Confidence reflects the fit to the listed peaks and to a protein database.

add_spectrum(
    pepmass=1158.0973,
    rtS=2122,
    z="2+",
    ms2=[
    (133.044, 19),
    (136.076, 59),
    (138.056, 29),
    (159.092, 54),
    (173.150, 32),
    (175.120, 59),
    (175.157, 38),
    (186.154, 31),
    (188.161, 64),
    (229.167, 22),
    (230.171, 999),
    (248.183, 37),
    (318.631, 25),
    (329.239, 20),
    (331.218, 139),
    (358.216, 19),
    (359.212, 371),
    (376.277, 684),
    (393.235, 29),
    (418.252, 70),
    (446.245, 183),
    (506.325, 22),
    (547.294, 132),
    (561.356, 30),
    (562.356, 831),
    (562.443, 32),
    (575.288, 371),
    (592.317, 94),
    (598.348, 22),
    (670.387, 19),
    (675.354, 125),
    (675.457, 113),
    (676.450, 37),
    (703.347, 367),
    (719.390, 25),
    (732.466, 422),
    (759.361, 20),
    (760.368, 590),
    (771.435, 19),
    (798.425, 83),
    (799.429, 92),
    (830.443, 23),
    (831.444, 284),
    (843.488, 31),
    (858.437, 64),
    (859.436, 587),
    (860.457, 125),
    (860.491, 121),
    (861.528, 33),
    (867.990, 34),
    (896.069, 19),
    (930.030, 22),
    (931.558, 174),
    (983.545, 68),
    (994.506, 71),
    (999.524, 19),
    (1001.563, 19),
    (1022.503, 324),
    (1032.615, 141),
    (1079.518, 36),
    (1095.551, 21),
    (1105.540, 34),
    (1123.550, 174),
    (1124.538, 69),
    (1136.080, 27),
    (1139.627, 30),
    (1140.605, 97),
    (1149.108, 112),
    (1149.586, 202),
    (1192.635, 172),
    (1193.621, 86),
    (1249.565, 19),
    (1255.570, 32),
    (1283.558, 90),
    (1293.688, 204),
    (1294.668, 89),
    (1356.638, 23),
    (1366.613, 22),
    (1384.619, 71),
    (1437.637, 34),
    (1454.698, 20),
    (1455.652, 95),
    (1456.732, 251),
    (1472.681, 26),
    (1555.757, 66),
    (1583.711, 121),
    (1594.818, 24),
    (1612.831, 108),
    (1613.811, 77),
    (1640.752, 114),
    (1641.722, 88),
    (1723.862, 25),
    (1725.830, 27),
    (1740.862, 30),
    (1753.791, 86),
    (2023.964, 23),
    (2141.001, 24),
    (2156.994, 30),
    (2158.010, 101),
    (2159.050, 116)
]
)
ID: [TMT6plex]-ESEQGVYTC[Carbamidomethyl]TAQGIWK[TMT6plex]
Estimated probability: 0.99
Mods: a TMT 6/10/11-plex tag on the N-terminus, carbamidomethylation on C9 and a TMT 6/10/11-plex tag on K16
Monoisotopic mass: 2314.1669 Da
Mass error: +5.7 ppm
Explained intensity: 75%
Bonds covered: 15 of 15
Species: Homo sapiens
Order not shown by the fragments: none
Peak identities: 230.171: whole tag | 562.356: y2+ | 376.277: y1+ | 760.368: b5+ | 859.436: b6+ | 732.466: y4+ | 359.212: b1+ | 575.288: b3+ | 703.347: b4+ | 1022.503: b7+ | 831.444: a6+ | 1456.732: y10+ | 1293.688: y9+ | 1149.586: precursor-NH3++ | 446.245: b2+ | 931.558: y6+ | 1123.550: b8+ | 1192.635: y8+ | 1032.615: y7+ | 331.218: a1+ | 547.294: a3+ | 675.354: a4+ | 1583.711: b12+ | 1640.752: b13+ | 1612.831: y12+ | 1455.652: b11+ | 1283.558: b9+ | 994.506: a7+ | 1384.619: b10+ | 418.252: a2+ | 136.076: immonium Y | 159.092: immonium W | 1437.637: b11-H2O+ | 1105.540: b8-H2O+ | 843.488: y5-NH3+ | 1723.862: y13-NH3+ | 1594.818: y12-H2O+ | 1356.638: a10+ | 1366.613: b10-H2O+ | 1095.551: a8+ | 133.044: immonium C(cam)

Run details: Taxon: Homo sapiens. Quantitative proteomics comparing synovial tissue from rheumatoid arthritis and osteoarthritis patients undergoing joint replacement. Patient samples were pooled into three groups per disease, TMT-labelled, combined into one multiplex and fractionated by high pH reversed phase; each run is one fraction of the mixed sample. Conditions of this sample: run type: fraction series; material: synovial tissue; mixed groups: rheumatoid arthritis pools and osteoarthritis pools; extract: high pH reversed-phase peptide fraction. enzyme=trypsin. Spectra were recorded on Q Exactive using HCD fragmentation.